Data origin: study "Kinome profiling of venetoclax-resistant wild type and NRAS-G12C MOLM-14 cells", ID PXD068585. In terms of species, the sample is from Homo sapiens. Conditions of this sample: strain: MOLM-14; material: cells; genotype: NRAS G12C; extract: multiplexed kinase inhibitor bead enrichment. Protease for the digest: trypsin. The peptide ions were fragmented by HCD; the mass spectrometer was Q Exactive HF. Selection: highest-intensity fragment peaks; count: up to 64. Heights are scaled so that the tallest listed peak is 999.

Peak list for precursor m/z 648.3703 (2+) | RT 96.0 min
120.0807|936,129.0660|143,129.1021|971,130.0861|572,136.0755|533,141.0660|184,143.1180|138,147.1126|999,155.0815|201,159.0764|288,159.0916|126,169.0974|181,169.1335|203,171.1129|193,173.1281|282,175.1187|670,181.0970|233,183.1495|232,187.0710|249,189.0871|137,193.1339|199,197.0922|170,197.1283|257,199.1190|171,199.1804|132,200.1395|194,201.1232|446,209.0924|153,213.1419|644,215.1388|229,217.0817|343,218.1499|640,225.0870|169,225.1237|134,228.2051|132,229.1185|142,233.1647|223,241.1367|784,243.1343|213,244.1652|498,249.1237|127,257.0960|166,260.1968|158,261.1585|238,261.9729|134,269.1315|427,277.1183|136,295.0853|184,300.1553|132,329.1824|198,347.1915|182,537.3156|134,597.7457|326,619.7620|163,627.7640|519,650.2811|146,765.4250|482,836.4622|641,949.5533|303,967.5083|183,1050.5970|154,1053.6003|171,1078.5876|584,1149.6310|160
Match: (ac)-RQPILDAIEAK (moderate)
Measured neutral mass: 1294.726 Da
Fragment annotation: 129.1021 y1-H2O, 130.0861 y1-NH3, 147.1126 y1, 199.1190 b1, 200.1395 y2-H2O, 201.1232 y2-NH3, 218.1499 y2, 300.1553 int(LDA), 329.1824 y3-H2O, 347.1915 y3, 537.3156 b4, 765.4250 b6, 836.4622 b7, 949.5533 b8, 1050.5970 a9, 1078.5876 b9, 1149.6310 b10